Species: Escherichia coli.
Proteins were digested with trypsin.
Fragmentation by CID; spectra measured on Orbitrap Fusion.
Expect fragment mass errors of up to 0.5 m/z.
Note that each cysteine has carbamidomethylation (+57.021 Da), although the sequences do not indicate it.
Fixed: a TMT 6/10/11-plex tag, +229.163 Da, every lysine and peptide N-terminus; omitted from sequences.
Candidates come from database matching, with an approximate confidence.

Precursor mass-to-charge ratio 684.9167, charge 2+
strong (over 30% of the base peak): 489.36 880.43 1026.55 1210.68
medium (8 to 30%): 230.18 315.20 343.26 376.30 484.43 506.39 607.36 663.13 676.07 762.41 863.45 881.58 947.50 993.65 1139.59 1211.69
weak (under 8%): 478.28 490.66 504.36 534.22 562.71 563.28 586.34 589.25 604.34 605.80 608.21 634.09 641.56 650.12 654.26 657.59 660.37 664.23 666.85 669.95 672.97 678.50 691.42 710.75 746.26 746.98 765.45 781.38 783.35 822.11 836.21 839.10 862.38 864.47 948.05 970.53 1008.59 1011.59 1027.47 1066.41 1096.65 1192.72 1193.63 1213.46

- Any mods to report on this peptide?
  No reportable modification.

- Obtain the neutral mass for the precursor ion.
  1367.819 Da, which is the difference m/z − 1.00728 multiplied by 2.

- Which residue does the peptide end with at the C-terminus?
  Lysine, i.e. K.

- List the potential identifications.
  IYTASDLK, very high

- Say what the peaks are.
  376.30 y1+ +K, 489.36 y2+ +L, 604.34 y3+ +D, 691.42 y4+ +S, 762.41 y5+ +A, 863.45 y6+ +T, 1026.55 y7+ +Y, 343.26 b1+ +I, 506.39 b2+ +Y, 607.36 b3+ +T, 678.50 b4+ +A, 765.45 b5+ +S, 880.43 b6+ +D, 993.65 b7+ +L, 586.34 y3-H2O+, 1008.59 y7-H2O+, 660.37 b4-H2O+, 862.38 b6-H2O+, 315.20 a1+, 478.28 a2+, 676.07 p-H2O++, 608.21 b3+ isotope, 864.47 y6+ isotope, 881.58 b6+ isotope, 1027.47 y7+ isotope